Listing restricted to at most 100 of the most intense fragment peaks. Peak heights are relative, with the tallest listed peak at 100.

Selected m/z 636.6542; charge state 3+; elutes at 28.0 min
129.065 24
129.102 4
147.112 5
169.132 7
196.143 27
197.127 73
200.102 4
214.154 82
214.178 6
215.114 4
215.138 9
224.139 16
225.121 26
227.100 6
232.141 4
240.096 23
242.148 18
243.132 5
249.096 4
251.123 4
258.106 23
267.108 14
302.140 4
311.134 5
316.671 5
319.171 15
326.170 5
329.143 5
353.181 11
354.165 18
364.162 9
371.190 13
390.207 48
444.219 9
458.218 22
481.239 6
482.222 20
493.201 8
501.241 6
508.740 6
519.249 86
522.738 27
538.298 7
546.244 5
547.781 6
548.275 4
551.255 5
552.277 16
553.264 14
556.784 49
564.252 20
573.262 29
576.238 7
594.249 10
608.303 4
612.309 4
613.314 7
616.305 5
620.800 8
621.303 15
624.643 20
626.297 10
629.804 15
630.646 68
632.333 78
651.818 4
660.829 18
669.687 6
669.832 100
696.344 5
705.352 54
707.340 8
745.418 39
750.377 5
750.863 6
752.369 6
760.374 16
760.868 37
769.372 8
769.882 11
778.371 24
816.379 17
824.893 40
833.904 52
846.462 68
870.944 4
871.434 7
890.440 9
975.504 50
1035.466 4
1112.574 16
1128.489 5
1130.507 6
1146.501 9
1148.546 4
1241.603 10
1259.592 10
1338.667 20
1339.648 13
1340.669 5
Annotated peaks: no assignments
Best hit: not identified
Neutral mass: 1906.941 Da

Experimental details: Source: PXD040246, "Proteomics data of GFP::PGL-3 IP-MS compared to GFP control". Sample origin: Caenorhabditis elegans. The sample: material: embryos; treatment: heat stress (26 °C); extract: GFP-Trap immunoprecipitation. The protease here was trypsin. The mass spectrometer used was Orbitrap Exploris 480, with HCD as the fragmentation method.